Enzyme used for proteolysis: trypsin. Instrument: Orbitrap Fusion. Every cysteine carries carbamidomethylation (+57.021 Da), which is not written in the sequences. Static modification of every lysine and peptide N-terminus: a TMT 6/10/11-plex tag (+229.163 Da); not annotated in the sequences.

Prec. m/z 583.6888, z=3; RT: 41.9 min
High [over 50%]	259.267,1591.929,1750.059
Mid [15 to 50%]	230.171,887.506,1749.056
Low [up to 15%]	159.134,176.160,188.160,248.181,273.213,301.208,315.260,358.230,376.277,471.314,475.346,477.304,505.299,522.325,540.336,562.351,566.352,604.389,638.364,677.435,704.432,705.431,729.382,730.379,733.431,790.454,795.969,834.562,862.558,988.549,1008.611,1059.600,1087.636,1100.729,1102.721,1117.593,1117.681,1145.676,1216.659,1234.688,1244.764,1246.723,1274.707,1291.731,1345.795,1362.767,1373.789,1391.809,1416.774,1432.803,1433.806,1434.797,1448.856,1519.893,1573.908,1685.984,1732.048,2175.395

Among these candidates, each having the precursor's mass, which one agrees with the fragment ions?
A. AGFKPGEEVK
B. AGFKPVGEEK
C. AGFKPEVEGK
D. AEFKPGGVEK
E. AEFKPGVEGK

Answer: A

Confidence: 99%
Assignments: 230.171 [intact tag]; 273.213 [a1]; 301.208 [b1]; 358.230 [b2]; 376.277 [y1]; 475.346 [y2]; 477.304 [a3]; 505.299 [b3]; 604.389 [y3]; 733.431 [y4]; 790.454 [y5]; 834.562 [a4]; 862.558 [b4]; 887.506 [y6]; 1117.681 [a7]; 1145.676 [b7]; 1244.764 [y7]; 1345.795 [a9]; 1373.789 [b9]; 1448.856 [y9]; 1749.056 [precursor]; 1750.059 [precursor+i]